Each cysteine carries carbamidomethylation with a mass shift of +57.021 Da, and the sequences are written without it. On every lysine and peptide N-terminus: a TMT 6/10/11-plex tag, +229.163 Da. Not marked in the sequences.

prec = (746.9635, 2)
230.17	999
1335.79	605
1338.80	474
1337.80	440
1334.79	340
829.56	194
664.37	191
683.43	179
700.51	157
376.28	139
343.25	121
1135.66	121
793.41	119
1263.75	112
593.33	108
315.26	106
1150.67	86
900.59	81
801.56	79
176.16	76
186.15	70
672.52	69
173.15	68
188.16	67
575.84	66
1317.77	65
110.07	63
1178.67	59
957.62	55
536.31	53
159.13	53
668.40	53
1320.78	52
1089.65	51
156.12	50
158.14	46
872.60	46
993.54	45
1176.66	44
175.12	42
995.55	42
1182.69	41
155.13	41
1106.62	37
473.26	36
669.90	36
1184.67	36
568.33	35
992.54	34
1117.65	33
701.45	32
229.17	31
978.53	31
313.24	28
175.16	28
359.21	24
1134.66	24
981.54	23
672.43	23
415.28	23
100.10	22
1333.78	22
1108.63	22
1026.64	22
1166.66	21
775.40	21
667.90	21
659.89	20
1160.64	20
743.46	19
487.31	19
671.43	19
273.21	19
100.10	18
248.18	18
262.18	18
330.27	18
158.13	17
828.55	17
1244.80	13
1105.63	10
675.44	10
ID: LKEAGCK (99%)
Calculated mass: 1491.9052 Da
Mass error: +4.9 ppm
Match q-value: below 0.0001
Protein match: C->U-editing enzyme APOBEC-2 (Apobec2, Q9WV35)
Protein's organism: Mus musculus
Neutral mass: 1491.912 Da
Assigned peaks: 230.17: cleaved tag; 315.26: a1; 343.25: b1; 376.28: y1; 536.31: y2; 575.84: y6^2+; 593.33: y3; 664.37: y4; 672.52: a2; 700.51: b2; 775.40: y5-H2O; 793.41: y5; 801.56: a3; 829.56: b3; 872.60: a4; 900.59: b4; 957.62: b5; 1089.65: a6; 1117.65: b6; 1150.67: y6

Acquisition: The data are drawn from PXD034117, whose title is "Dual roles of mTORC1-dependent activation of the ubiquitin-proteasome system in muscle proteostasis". In terms of species, the sample is from Mus musculus. The sample: material: skeletal muscle. Enzyme: trypsin. The mass spectrometer was Q Exactive HF.